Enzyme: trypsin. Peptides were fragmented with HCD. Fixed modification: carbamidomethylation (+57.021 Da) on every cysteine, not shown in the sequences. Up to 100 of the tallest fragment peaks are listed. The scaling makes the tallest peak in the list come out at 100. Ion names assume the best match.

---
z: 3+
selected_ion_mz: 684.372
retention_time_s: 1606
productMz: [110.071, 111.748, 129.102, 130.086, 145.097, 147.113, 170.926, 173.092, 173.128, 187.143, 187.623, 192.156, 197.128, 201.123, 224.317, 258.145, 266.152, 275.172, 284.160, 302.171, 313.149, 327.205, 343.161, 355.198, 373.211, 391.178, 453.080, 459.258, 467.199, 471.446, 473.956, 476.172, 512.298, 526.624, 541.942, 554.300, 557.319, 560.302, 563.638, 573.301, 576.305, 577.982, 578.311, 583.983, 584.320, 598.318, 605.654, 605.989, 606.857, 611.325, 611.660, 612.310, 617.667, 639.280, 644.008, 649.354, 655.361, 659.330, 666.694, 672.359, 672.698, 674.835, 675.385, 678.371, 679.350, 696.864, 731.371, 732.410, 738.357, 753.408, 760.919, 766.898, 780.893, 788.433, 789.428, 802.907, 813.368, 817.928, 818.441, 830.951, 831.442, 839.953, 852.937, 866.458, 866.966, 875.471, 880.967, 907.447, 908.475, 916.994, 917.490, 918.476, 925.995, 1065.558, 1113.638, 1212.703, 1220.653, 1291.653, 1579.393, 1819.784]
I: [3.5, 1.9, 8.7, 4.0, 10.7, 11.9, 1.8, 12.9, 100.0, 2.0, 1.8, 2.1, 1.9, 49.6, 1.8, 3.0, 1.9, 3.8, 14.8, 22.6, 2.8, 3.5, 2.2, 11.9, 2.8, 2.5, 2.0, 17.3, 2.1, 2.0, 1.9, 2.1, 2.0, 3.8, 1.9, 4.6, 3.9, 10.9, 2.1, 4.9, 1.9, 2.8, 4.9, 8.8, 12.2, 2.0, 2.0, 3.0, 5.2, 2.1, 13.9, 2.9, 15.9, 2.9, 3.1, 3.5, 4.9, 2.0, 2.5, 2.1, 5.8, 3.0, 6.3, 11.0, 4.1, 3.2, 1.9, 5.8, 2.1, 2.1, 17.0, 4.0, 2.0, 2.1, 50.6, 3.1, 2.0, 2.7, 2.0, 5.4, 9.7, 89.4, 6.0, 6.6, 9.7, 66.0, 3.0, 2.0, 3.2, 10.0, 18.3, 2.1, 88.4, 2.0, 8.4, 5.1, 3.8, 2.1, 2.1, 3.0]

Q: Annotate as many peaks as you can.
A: 147.113 -> y1 +K; 275.172 -> y3 +GA; 459.258 -> y5 +PS; 573.301 -> y6 +N; 1113.638 -> y11; 557.319 -> y11^2+; 1212.703 -> y12 +V; 606.857 -> y12^2+; 675.385 -> y13^2+ +H; 732.410 -> y14^2+ +N; 760.919 -> y15^2+ +G; 789.428 -> y16^2+ +G; 839.953 -> y17^2+ +T; 875.471 -> y18^2+ +A; 583.983 -> y18^3+; 925.995 -> y19^2+ +T; 617.667 -> y19^3+; 655.361 -> y20^3+ +L; 201.123 -> b2 +SL; 302.171 -> b3 +T; 373.211 -> b4 +A; 917.490 -> b19^2+; 129.102 -> y1-H2O; 130.086 -> y1-NH3; 258.145 -> y3-NH3; 173.092 -> y4-NH3^2+; 830.951 -> y17-H2O^2+; 831.442 -> y17-NH3^2+; 866.966 -> y18-NH3^2+; 916.994 -> y19-H2O^2+; 284.160 -> b3-H2O; 355.198 -> b4-H2O; 908.475 -> b19-H2O^2+; 173.128 -> a2; 678.371 -> precursor-H2O^3+; 313.149 -> internal PSGA; 327.205 -> internal VLN; 110.071 -> imm(H); 584.320 -> y18^3+ isotope

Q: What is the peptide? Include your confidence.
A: SLTATGGNHVTARVLNPSGAK (almost certain, 99%)